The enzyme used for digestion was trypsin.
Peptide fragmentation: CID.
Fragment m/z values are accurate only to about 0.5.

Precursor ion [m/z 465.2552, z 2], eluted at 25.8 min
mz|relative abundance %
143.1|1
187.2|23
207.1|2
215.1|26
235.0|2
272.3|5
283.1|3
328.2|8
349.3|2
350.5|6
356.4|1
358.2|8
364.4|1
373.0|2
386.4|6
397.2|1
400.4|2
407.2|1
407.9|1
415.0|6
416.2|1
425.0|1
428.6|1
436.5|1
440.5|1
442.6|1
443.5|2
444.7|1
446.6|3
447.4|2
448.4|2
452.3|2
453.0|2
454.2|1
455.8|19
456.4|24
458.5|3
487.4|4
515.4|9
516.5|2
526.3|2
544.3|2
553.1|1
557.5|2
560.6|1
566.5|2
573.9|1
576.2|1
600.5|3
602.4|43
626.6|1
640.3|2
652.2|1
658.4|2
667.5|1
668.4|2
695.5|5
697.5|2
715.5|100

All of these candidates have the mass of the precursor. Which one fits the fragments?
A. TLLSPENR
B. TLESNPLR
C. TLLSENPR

C fits best. Matched b and y ion counts: 7 for A, 4 for B and 11 for C.

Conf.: very strong
Peak identities: a2 at 187.2, b2 at 215.1, y2 at 272.3, b3 at 328.2, y6 2+ at 358.2, y3 at 386.4, y7 2+ at 415.0, prec-H2O 2+ at 456.4, y4 at 515.4, y4 isotope at 516.5, y5 at 602.4, y6-H2O at 697.5, y6 at 715.5